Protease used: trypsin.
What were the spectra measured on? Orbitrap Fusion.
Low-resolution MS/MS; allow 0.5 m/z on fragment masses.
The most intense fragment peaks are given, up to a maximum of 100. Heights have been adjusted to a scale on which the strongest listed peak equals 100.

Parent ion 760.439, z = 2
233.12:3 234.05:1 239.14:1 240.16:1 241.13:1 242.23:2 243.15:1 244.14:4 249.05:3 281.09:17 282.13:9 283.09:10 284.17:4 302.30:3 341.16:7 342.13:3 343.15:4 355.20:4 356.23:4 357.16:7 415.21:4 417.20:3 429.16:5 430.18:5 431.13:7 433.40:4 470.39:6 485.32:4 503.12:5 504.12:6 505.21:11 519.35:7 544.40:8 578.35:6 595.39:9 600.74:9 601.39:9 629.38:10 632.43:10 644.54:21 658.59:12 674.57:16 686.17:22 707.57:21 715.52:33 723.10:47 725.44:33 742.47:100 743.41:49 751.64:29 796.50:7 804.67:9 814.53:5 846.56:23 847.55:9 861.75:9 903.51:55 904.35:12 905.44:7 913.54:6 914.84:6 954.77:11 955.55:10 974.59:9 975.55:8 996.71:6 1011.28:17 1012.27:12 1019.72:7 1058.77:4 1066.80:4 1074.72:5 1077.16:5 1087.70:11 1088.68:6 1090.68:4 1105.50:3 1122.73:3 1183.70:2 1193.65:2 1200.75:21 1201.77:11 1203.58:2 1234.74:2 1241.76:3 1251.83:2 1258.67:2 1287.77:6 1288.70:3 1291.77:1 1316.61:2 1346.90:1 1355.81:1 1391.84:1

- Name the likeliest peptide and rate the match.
  1. KKFDIVDQLLSTL	high

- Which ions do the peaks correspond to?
  233.12 -> y2+, 302.30 -> y3-H2O+, 433.40 -> y4+, 519.35 -> b4+, 544.40 -> b9++, 632.43 -> b5+, 644.54 -> b11++, 674.57 -> y6+, 751.64 -> precursor-H2O++, 846.56 -> b7+, 847.55 -> b7+ iso1, 974.59 -> b8+, 1087.70 -> b9+, 1088.68 -> b9+ iso1, 1183.70 -> b10-NH3+, 1200.75 -> b10+, 1201.77 -> b10+ iso1, 1287.77 -> b11+, 1288.70 -> b11+ iso1

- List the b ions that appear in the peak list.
  b4, b5, b7, b8, b9, b10 and b11.

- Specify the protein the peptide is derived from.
  Small ribosomal subunit protein mS35 (RSM24, Q03976), residues 307 to 319.